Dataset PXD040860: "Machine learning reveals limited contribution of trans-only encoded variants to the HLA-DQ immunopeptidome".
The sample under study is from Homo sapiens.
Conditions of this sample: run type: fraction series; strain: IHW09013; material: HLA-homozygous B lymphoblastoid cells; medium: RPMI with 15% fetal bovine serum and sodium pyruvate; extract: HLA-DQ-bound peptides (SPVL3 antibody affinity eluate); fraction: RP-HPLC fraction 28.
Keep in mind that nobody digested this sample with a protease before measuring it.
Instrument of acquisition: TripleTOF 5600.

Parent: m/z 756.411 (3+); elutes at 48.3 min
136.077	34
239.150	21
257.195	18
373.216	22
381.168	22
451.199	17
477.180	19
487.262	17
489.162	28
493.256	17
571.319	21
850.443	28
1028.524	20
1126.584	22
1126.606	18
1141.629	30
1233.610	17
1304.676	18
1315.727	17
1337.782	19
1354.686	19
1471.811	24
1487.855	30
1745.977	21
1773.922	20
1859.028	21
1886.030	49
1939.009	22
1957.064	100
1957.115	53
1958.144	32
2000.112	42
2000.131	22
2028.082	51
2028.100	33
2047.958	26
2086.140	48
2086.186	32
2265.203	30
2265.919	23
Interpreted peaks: 381.168 y4; 850.443 y8; 1126.584 y10 +YL; 1028.524 b9; 1141.629 b10 +I; 571.319 b10++; 1304.676 b11 +Y; 1773.922 b15; 1958.144 b17 +LA; 2086.140 b19 +AG; 1471.811 b13-NH3; 136.077 immonium Y
Peptide call: DETVSRQVLIYLARELAAGY (0.90)
Chemical formula: C101H163N27O32; Matched intensity: 28%; Source protein: Carboxypeptidase D (CPD, O75976); Residues: 141-160; Taxon: Homo sapiens; Precursor neutral mass: 2266.211 Da; Order taken from the database: D1-L9, A13-E15, A18-G19